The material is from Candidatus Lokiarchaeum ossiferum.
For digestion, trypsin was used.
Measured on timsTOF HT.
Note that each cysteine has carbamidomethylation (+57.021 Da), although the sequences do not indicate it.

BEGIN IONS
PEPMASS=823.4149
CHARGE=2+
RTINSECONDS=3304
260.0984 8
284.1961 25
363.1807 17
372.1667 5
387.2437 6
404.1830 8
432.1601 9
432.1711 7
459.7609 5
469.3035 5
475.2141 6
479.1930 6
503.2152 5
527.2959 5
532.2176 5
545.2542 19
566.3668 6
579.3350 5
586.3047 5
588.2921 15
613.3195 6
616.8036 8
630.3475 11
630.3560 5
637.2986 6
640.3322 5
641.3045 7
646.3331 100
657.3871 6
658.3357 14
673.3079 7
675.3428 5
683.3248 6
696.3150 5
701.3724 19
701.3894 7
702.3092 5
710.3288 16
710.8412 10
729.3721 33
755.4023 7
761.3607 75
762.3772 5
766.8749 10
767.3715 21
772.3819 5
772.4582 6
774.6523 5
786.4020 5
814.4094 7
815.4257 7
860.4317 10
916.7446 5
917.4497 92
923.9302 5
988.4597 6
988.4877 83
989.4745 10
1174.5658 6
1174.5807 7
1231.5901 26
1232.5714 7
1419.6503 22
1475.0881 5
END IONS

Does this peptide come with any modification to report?
No, there is none to report.

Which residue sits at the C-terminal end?
Arginine (R).

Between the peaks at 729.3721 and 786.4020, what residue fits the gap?
Gap: 57.0299 | Match: glycine (G) | Residue mass: 57.0215

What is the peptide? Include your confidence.
IIGMGWAGVDPSVMGR
Confidence: firm

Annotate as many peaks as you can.
- y6, 646.3331
- y9, 917.4497
- y10, 988.4877
- y7, 761.3607
- b7, 729.3721
- y12, 1231.5901
- b3, 284.1961
- y14, 1419.6503
- y3, 363.1807
- y14²⁺, 710.3288
- b6, 658.3357
- a6, 630.3475
- y15²⁺, 766.8749
- y8, 860.4317
- GMGW internal, 432.1711
- y13-NH3²⁺, 673.3079
- p-H2O²⁺, 814.4094
- y11, 1174.5658
- b8, 786.4020
- b6-H2O, 640.3322
- GWAG internal, 372.1667

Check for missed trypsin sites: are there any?
It has none.